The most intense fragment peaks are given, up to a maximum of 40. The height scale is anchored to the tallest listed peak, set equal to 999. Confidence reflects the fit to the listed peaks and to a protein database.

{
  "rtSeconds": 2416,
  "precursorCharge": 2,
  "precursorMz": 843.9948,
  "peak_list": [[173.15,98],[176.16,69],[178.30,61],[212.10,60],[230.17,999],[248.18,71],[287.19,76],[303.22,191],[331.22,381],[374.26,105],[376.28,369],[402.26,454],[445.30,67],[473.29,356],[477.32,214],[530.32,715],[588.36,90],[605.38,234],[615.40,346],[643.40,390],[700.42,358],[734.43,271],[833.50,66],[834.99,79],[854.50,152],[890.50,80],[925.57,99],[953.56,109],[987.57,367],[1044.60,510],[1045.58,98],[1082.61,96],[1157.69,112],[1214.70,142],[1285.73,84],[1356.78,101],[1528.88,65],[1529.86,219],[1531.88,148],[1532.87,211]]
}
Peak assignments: 212.10 is int(GPG), 230.17 is cleaved tag, 303.22 is a(1), 331.22 is b(1), 374.26 is a(2), 376.28 is y(1), 402.26 is b(2), 445.30 is a(3), 473.29 is b(3), 477.32 is y(2), 530.32 is b(4), 588.36 is y(3)-NH3, 605.38 is y(3), 615.40 is a(5), 643.40 is b(5), 700.42 is b(6), 734.43 is y(4), 833.50 is y(5), 834.99 is precursor-H2O++, 854.50 is b(8), 925.57 is a(9), 953.56 is b(9), 987.57 is y(7), 1044.60 is y(8), 1082.61 is b(10), 1214.70 is y(10), 1285.73 is y(11), 1356.78 is y(12)
What it could be:
#1 (tmt)-TAAGLGPGVEQTK(tmt) (confidence 99%)
Elemental formula: C68[13C]8H129N17[15N]2O23
Calculated monoisotopic mass: 1685.9718 Da
Intensity explained: 85%
Bond coverage: 11 of 12
Peptide ends: one end was not made by the enzyme

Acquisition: The study covers Homo sapiens and Mus musculus. Recorded for this sample: method: TMT isobaric labelling, high pH reversed-phase fractionation, nanoLC-MS/MS DDA; fraction: fraction 11. Protease: trypsin. Ion dissociation was performed by HCD.